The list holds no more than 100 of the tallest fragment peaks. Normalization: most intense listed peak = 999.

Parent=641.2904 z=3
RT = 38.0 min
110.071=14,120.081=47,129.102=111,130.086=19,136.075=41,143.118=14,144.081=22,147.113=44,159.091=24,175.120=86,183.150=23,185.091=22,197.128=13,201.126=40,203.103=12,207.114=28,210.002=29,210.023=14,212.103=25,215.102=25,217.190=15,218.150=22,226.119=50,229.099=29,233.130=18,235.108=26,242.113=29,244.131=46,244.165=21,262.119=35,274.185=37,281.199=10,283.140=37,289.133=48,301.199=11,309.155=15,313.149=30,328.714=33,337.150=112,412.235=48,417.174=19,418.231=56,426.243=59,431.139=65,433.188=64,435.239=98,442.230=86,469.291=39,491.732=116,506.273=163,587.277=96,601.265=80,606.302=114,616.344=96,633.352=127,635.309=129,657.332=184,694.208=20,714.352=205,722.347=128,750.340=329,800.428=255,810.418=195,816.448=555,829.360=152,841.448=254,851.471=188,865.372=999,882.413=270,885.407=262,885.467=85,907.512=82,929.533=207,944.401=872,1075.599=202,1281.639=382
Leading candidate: C[Pyro-carbamidomethyl]LTDKIDDIDDEAC[Carbamidomethyl]KK
Match confidence: moderate, 70%
Neutral mass: 1920.849 Da
Fragment ions: 147.113 -> y1 | 435.239 -> y3 | 506.273 -> y4 | 635.309 -> y5 | 750.340 -> y6 | 865.372 -> y7 | 433.188 -> y7(2+) | 601.265 -> b5 | 714.352 -> b6 | 829.360 -> b7 | 944.401 -> b8 | 129.102 -> y1-18 | 130.086 -> y1-17 | 309.155 -> y5-18(2+) | 229.099 -> a2 | 431.139 -> int(DDEA)

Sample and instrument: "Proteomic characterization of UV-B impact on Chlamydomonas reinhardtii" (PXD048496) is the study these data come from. Biological source: Chlamydomonas reinhardtii. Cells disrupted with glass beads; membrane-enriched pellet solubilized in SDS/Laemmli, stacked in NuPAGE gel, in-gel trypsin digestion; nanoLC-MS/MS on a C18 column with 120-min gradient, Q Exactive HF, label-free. The sample: material: cells, membrane-enriched pellet; treatment: UV-B; time: 16 h; medium: High Salt Medium. Protease for the digest: trypsin. Instrument for these spectra: Q Exactive HF.